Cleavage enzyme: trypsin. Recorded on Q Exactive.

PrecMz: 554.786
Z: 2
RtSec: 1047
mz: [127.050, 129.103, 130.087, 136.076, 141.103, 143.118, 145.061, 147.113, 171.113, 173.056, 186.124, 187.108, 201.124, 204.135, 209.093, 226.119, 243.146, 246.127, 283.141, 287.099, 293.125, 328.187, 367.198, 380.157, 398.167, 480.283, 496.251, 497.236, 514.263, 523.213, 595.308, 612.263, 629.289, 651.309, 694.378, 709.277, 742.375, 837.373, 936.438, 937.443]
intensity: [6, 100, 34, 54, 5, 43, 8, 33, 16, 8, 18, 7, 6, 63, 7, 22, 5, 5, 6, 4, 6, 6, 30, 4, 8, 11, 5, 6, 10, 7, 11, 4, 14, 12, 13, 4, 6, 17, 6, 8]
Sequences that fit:
* DGNKVDIYGK (prob. 0.99)
PTMs: none
Calculated monoisotopic mass: 1107.5560 Da
Fragment ions: y(1)-H2O (129.103) | y(1)-NH3 (130.087) | Imm-Y (136.076) | a(2) (145.061) | y(1) (147.113) | b(2) (173.056) | y(2)-H2O (186.124) | y(2)-NH3 (187.108) | y(2) (204.135) | internal-NK (243.146) | b(3) (287.099) | internal-VDI (328.187) | y(3) (367.198) | b(4)-NH3 (398.167) | y(4) (480.283) | b(5)-H2O (496.251) | b(5)-NH3 (497.236) | b(5) (514.263) | y(5) (595.308) | b(6)-NH3 (612.263) | b(6) (629.289) | y(6) (694.378) | b(7) (742.375)